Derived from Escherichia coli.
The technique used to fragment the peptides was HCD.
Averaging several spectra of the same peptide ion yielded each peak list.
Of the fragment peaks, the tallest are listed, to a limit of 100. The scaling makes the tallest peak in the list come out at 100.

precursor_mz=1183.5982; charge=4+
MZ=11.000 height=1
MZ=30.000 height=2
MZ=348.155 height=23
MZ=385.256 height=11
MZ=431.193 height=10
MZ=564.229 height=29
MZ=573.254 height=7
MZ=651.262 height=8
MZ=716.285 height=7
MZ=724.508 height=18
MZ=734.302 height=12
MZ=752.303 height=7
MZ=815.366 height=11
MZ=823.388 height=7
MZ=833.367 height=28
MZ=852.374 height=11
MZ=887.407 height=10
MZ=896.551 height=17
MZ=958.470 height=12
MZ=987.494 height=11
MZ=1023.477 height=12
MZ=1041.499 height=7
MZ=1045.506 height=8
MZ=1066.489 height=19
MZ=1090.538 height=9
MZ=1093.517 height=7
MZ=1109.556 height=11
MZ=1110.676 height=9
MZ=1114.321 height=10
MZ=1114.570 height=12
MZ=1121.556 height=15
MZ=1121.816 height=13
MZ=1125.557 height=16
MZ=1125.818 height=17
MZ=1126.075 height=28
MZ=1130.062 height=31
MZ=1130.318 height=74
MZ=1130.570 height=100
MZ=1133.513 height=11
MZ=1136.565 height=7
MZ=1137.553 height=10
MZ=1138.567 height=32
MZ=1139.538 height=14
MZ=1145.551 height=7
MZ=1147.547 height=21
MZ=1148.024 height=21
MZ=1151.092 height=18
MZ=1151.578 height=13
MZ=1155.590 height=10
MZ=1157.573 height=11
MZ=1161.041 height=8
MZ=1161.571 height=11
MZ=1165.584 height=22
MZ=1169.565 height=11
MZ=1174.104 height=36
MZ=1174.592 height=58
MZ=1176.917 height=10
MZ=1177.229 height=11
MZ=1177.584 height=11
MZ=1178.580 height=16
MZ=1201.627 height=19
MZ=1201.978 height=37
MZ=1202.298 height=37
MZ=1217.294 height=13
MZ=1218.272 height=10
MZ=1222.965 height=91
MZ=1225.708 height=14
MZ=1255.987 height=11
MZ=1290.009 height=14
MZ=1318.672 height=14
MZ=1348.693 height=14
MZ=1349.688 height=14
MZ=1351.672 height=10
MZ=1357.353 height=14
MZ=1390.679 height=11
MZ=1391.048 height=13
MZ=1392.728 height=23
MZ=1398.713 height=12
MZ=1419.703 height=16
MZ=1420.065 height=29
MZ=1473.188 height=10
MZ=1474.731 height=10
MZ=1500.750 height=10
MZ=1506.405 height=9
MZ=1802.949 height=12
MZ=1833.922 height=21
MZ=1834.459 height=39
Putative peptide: N(+0.98)VPYSTDSTVPSASASELIDHALQM(+15.99)NKFEVEKDTIGDIIILPR (medium, 65%) or NVPYSTDSTVPSASASELIDHALQM(+15.99)N(+0.98)KFEVEKDTIGDIIILPR (very low, 25%)
These differ only in where the modification sits.
Protein match: Glycerol-3-phosphate acyltransferase (plsB, P0A7A7)
Assigned peaks, taking the likeliest candidate: 385.256 (y3), 724.508 (y6), 896.551 (y8), 1110.676 (y10), 1130.062 (y41^4), 1130.318 (y41^4 iso1), 1130.570 (y41^4 iso2), 1161.571 (y31^3), 1169.565 (b32^3), 1222.965 (y33^3), 1225.708 (y11), 1255.987 (y34^3), 1318.672 (y36^3), 1348.693 (y23^2), 1390.679 (y38^3), 1419.703 (y39^3), 1506.405 (y41^3), 1833.922 (y33^2)